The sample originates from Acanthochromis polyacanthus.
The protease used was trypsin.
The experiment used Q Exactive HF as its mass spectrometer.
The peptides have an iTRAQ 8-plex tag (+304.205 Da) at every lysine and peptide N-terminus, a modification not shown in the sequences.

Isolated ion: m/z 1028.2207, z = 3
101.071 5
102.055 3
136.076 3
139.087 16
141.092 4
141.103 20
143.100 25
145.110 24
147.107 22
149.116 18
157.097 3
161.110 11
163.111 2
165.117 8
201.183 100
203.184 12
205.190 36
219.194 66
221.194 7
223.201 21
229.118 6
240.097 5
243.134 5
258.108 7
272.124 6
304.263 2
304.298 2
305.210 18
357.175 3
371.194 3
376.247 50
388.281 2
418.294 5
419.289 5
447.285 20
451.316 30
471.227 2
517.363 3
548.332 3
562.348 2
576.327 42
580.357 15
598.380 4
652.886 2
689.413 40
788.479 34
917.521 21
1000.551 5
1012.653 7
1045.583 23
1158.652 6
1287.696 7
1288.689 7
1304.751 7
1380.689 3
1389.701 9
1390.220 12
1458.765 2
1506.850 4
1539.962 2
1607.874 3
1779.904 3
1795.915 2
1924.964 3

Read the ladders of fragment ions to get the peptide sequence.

The precursor is at m/z 1028.2207, its charge is 3+, and its neutral mass is 3081.640 Da.

Start at 19.018 (water plus a proton) and follow the y series from the C-terminus:
y1 451.316: +432.298 = K(+304.21)
y2 580.357: +129.041 = E
y3 1012.653: +432.296 = K(+304.21)
y5 1304.751: +292.098 = a gap consistent with E + Y
y ion 1607.874: +303.123 = a gap consistent with M(+15.99) + R
Subtract the last y ion from the whole peptide (MH+): 1474.77 = an unresolved gap

With a proton (1.007) as the starting point, the b ladder from the N-terminus reads:
b1 376.247: +375.240 = A with the terminal +304.21
b2 447.285: +71.038 = A
b3 576.327: +129.042 = E
b4 689.413: +113.086 = L/I
b5 788.479: +99.066 = V
b6 917.521: +129.042 = E
b7 1045.583: +128.062 = Q
b8 1158.652: +113.069 = L/I
b9 1287.696: +129.044 = E

Given the precursor mass, the b ion at 1287.696 and the y ion at 1607.874 break bonds that are 188.08 apart: a gap consistent with S + T

Partial sequence: AAELVEQLE[188.08 Da][303.123 Da][292.098 Da]KEK. L stands for leucine or isoleucine, which have the same mass.

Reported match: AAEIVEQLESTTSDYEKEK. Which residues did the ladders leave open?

188.08: ST, 188.080 by calculation
303.123: TSD, 303.107 by calculation
292.098: YE, 292.106 by calculation
The peptide's calculated mass is 3081.649 Da.

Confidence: firm
Peak labels: 101.071 is immonium Q | 102.055 is immonium E | 136.076 is immonium Y | 305.210 is tag ion | 357.175 is int(VEQ) | 371.194 is int(EQL) | 376.247 is b1 | 419.289 is a2 | 447.285 is b2 | 451.316 is y1 | 548.332 is a3 | 562.348 is y2-18 | 576.327 is b3 | 580.357 is y2 | 652.886 is y5^2 | 689.413 is b4 | 788.479 is b5 | 917.521 is b6 | 1012.653 is y3 | 1045.583 is b7 | 1158.652 is b8 | 1287.696 is b9 | 1288.689 is b9 isotope | 1304.751 is y5 | 1458.765 is b11-17 | 1506.850 is y7 | 1607.874 is y8 | 1924.964 is y11